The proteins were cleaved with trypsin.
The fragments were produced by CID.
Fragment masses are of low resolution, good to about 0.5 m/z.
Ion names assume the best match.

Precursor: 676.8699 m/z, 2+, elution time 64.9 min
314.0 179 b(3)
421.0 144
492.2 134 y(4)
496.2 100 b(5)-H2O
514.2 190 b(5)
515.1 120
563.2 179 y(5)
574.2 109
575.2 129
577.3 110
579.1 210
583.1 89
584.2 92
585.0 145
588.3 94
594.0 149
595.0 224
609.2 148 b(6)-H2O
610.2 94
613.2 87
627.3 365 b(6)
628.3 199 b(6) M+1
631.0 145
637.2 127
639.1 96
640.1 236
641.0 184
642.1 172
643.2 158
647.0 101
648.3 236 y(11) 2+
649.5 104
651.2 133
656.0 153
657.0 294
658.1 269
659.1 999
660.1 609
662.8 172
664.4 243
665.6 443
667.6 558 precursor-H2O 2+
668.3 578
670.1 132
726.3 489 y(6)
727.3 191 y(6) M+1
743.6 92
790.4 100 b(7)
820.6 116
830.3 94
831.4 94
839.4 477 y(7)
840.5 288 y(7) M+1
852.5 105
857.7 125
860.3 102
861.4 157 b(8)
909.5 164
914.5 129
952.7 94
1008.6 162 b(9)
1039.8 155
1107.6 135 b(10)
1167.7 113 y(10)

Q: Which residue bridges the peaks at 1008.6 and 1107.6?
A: The peaks are 99.0 apart, matching valine (V) with residue mass 99.1.

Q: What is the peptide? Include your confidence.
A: GQQSLIYAFVAR
Posterior probability: 0.99
Close rivals: nothing close

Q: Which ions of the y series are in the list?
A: y4, y5, y6, y7, y10 and y11.

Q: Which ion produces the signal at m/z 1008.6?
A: The peak at m/z 1008.6 is the ion b(9), which here means the first 9 residues (GQQSLIYAF), charge 1+.

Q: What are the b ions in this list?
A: b3, b5, b6, b7, b8, b9 and b10.

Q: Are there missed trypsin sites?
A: It has none.